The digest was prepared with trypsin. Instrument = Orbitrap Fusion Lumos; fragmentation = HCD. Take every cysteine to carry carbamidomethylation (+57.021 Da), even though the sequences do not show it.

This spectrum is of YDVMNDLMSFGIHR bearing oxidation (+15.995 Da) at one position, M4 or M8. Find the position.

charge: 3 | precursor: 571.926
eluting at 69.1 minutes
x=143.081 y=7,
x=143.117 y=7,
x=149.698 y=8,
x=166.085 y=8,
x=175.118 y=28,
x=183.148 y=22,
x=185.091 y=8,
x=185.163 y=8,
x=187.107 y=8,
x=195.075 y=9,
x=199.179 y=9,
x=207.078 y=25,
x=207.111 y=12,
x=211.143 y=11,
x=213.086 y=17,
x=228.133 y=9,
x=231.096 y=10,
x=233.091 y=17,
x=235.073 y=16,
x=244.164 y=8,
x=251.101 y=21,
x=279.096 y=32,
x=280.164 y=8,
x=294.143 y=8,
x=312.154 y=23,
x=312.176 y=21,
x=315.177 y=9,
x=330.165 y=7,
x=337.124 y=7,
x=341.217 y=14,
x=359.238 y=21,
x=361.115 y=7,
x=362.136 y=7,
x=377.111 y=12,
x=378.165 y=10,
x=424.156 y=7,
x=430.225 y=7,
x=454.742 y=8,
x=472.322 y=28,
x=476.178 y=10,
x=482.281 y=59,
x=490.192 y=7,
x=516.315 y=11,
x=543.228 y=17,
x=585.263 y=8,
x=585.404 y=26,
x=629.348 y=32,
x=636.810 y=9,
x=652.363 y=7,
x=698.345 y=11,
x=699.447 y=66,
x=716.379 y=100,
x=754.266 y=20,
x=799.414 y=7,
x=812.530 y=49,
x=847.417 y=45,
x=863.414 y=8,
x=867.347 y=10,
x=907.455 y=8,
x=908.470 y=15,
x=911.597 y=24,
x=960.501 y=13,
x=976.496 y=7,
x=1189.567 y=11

Evidence: b6 at 754.266, y7 at 847.417 and y8 at 960.501. Fits M4. Does not fit M8. It is on M4, making the peptide YDVM[Oxidation]NDLMSFGIHR.

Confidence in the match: 99%
Marked peaks:
  175.12 y1
  251.10 a2
  279.10 b2
  312.18 y2
  315.18 y5^2
  362.14 int(DVM[Oxidation])
  377.11 int(M[Oxidation]ND)
  378.17 b3
  476.18 int(DVM[Oxidation]N)
  482.28 y4
  490.19 int(M[Oxidation]NDL)
  629.35 y5
  716.38 y6
  754.27 b6
  847.42 y7
  867.35 b7
  960.50 y8
  1189.57 y10